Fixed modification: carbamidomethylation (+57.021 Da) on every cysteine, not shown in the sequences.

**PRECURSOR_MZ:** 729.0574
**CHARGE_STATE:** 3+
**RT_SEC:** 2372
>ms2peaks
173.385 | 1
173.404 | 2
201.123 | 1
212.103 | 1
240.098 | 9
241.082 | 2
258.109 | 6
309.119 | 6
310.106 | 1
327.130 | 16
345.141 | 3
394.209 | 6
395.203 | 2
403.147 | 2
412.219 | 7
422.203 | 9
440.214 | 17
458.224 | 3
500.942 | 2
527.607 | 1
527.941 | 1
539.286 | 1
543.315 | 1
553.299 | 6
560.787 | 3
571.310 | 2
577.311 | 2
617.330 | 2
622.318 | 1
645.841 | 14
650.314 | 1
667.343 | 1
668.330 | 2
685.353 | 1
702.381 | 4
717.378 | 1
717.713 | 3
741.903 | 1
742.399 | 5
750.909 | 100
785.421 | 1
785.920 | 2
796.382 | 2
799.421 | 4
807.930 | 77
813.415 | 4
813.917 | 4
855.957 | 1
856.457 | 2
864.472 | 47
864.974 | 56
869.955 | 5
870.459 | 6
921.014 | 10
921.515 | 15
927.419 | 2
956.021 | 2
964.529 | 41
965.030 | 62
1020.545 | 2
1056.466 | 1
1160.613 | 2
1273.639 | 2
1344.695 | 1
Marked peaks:
- y5, 577.31
- y9++, 560.79
- y10++, 617.33
- y11++, 645.84
- y12++, 702.38
- y13++, 750.91
- y14++, 807.93
- y15++, 864.47
- y16++, 921.01
- y17++, 964.53
- b2, 258.11
- b3, 345.14
- b4, 458.22
- b5, 571.31
- b6, 685.35
- y11-NH3, 1273.64
- y13-H2O++, 741.90
- y13-NH3++, 742.40
- y14-NH3++, 799.42
- y15-NH3++, 855.96
- y17-NH3++, 956.02
- b2-H2O, 240.10
- b2-NH3, 241.08
- b3-H2O, 327.13
- b4-H2O, 440.21
- b5-H2O, 553.30
- b6-H2O, 667.34
- b6-NH3, 668.33
- a5, 543.32
- internal-SL, 201.12
- internal-NP, 212.10
- y15-NH3++ M+1, 856.46
- y15++ M+1, 864.97
- y16++ M+1, 921.52
- y17++ M+1, 965.03
Putative peptide: EQSLLNPIGINCIRPFGTR
How sure: 0.99
PTMs: only the fixed ones
Elemental formula: C95H157N29O28S
Explained intensity: 87%
Bond coverage: 10 of 18
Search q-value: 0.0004
Protein match: Phage tail sheath protein (FEAC_28460, A0A0D8FR14)
Residues: 379-397
Species: Ferrimicrobium acidiphilum
Termini: one end was not made by the enzyme
Residues the ladder does not order: E1-Q2, N11-R14, P15-R19

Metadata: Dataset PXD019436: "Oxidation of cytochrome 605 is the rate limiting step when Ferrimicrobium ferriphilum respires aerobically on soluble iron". The sample was obtained from Ferrimicrobium acidiphilum DSM 19497. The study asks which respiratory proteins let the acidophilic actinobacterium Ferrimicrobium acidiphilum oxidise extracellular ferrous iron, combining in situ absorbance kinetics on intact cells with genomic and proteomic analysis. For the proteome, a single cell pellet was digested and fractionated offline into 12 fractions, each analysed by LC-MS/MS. Recorded for this sample: run type: fraction series; strain: DSM 19497; material: cells; fraction: basic reverse phase fraction 04. Protein digestion was performed with trypsin. Instrument: Orbitrap Fusion, HCD.